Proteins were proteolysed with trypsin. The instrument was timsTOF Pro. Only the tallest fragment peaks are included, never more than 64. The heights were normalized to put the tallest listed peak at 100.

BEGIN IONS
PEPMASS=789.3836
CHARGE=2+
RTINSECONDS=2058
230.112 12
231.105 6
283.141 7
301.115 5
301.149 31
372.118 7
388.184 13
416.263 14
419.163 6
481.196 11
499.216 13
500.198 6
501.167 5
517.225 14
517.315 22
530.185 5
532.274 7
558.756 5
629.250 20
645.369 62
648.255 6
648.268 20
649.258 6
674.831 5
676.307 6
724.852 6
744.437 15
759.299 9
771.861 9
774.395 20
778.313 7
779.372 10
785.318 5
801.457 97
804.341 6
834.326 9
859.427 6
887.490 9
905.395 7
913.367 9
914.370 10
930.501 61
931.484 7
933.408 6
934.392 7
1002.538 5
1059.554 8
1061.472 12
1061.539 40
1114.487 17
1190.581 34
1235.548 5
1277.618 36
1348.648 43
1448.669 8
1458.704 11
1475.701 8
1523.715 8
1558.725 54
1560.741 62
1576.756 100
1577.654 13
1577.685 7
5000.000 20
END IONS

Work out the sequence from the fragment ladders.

Precursor m/z 789.3836 at 2+ works out to 1576.753 Da neutral mass.

Beginning at water plus a proton (19.018), read the y ions from the C-terminus:
y? 416.263: +397.245 = a stretch of undetermined residues
y? 517.315: +101.052 = T
y? 645.369: +128.054 = Q
y? 744.437: +99.068 = V
y? 801.457: +57.020 = G
y? 930.501: +129.044 = E
y? 1061.539: +131.038 = M
y? 1190.581: +129.042 = E
y? 1277.618: +87.037 = S
y? 1348.648: +71.030 = A
Delta mass, final y ion to intact peptide (MH+): 229.11 = a gap that may be Q + T (this step gives no order)

b ions: N-terminus first, starting mass one proton (1.007):
b2 230.112: +229.105 = a gap that may be Q + T (this step gives no order)
b3 301.149: +71.037 = A
b4 388.184: +87.035 = S
b5 517.225: +129.041 = E
b6 648.268: +131.043 = M
b8 834.326: +186.058 = a gap that may be A + D, or E + G (this step gives no order)
b9 933.408: +99.082 = V
b10 1061.472: +128.064 = Q

Partial sequence: <229.105>ASEMEGVQT<397.245>.

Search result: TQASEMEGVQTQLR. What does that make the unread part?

Gap 229.105 -> TQ (229.106)
Gap 397.245 -> QLR (397.244)
Total: 1576.752 Da calculated, 1576.753 Da from the precursor.

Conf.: 99%
Peak assignments: 230.112 -> b2 | 283.141 -> b3-H2O | 301.149 -> b3 | 388.184 -> b4 | 416.263 -> y3 | 419.163 -> internal ASEM | 499.216 -> b5-H2O | 500.198 -> b5-NH3 | 517.225 -> b5 | 517.315 -> y4 | 645.369 -> y5 | 648.268 -> b6 | 674.831 -> y12^2 | 744.437 -> y6 | 759.299 -> b7-H2O | 801.457 -> y7 | 834.326 -> b8 | 930.501 -> y8 | 933.408 -> b9 | 1061.472 -> b10 | 1061.539 -> y9 | 1190.581 -> y10 | 1277.618 -> y11 | 1348.648 -> y12 | 1458.704 -> y13-H2O